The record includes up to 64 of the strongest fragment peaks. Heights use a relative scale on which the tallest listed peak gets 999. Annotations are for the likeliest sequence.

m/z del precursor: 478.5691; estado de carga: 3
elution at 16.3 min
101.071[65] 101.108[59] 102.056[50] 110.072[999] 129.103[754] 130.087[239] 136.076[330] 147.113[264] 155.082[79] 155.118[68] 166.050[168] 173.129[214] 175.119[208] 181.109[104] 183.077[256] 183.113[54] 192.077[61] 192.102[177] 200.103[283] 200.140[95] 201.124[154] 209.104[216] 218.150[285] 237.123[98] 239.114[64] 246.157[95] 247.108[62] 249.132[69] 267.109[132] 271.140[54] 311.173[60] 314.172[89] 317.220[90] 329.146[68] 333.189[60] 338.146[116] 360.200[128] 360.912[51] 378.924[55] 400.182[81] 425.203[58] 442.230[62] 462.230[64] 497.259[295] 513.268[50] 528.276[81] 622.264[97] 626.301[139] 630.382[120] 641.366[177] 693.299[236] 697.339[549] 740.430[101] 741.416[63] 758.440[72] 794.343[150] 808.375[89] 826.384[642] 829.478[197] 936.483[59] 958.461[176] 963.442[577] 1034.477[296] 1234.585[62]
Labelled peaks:
  175.119 y1 +R
  246.157 y2 +A
  360.200 y3 +N
  497.259 y4 +H
  249.132 y4(2+)
  626.301 y5 +E
  697.339 y6 +A
  826.384 y7 +E
  963.442 y8 +H
  1034.477 y9 +A
  1234.585 y11 +SL
  200.103 b2 +AQ
  808.375 y7-H2O
  183.077 b2-NH3
  173.129 int(SL-CO)
  181.109 int(AH-CO)
  183.113 int(SL-H2O)
  201.124 int(SL)
  209.104 int(AH)
  239.114 int(HE-CO)
  267.109 int(HE)
  338.146 int(AHE)
  101.071 immonium Q
  102.056 immonium E
  110.072 immonium H
ID: AQSLAHEAEHNAR
Est. probability: 99%
Formula: C58H92N22O21; Calculated mass: 1432.6807 Da; Share of listed intensity explained: 53%; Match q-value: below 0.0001; From protein: Methyl-accepting chemotaxis protein (HMPREF9195_02195, A0AA87NPN1); Precursor neutral mass: 1432.685 Da; Residues the ladder does not order: A1-Q2, S3-L4
Probable co-eluting peptide: KAQAELVAK [z=2] - y1 147.113, b2 200.140, y2 218.150, y3 317.220, b5 528.276, y6 630.382, b6 641.366, b7 740.430, y7 758.440, y8 829.478

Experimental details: Conditions of this sample: material: cell pellet. Cleavage enzyme: trypsin. MS used: Q Exactive.